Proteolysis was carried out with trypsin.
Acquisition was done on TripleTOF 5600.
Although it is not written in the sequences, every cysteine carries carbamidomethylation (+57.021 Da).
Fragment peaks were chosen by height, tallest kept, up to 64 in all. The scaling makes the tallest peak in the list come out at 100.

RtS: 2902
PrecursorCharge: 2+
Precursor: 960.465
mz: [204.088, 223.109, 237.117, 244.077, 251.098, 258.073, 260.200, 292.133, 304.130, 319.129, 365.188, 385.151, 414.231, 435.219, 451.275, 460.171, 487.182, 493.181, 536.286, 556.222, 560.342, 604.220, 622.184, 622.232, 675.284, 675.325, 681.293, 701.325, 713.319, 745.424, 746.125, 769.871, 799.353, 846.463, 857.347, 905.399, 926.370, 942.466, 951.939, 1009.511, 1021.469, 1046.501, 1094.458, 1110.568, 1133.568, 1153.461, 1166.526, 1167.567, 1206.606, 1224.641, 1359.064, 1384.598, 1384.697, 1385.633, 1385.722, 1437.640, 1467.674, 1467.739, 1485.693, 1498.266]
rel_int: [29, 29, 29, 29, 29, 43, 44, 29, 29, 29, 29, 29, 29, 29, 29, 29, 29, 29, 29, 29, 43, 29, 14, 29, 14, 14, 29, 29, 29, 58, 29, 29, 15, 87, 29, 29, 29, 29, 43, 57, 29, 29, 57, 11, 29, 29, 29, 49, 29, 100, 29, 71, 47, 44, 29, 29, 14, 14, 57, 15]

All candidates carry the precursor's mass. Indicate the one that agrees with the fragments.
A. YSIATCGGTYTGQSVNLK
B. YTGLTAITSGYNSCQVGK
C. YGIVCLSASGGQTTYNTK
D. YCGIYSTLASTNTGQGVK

Candidate A.

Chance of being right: 0.98
Peak annotations:
m/z 260.200: y2
m/z 560.342: y5
m/z 745.424: y7
m/z 846.463: y8
m/z 1009.511: y9
m/z 1110.568: y10
m/z 1224.641: y12
m/z 1485.693: y14
m/z 251.098: b2
m/z 435.219: b4
m/z 1206.606: y12-H2O
m/z 1467.674: y14-H2O
m/z 769.871: y15-H2O++
m/z 223.109: a2
m/z 951.939: parent-NH3++
m/z 414.231: int SVNL